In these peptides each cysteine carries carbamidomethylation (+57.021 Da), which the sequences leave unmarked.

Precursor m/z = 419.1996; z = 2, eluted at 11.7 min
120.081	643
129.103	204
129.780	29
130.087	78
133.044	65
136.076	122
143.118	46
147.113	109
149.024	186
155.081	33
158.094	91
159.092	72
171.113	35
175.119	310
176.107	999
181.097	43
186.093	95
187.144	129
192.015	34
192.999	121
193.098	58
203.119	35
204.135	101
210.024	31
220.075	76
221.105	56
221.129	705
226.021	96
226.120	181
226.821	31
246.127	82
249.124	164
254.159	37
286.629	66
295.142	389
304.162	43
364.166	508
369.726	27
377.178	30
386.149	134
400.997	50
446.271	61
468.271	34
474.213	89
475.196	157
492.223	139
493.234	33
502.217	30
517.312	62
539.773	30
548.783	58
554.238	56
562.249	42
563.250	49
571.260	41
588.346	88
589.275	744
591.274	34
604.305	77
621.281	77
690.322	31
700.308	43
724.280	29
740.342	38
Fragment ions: 589.275 is y5 | 221.129 is a2 | 120.081 is immonium F | 364.166 is y3 | 295.142 is y5++ | 129.103 is y1-H2O | 226.120 is PQ internal | 249.124 is b2 | 475.196 is y4-NH3 | 492.223 is y4 | 386.149 is PQC internal | 147.113 is y1 | 204.135 is y2 | 474.213 is y4-H2O | 130.087 is y1-NH3 | 286.629 is y5-NH3++ | 133.044 is immonium C(cam) | 690.322 is y6
Leading candidate: FTPQCGK 0.99
Modified residues: only the fixed ones
Formula: C36H56N10O11S
Precursor mass error: -0.5 ppm
Bonds covered: 6 of 6
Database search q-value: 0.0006

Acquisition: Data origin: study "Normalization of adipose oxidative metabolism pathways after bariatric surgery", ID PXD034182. The analysed material came from Homo sapiens. Sample details: material: subcutaneous abdominal adipose tissue; clinical group: morbid obesity; time: baseline (at surgery). Proteins were cut into peptides with trypsin. Spectra were acquired by HCD fragmentation; the instrument was Q Exactive HF.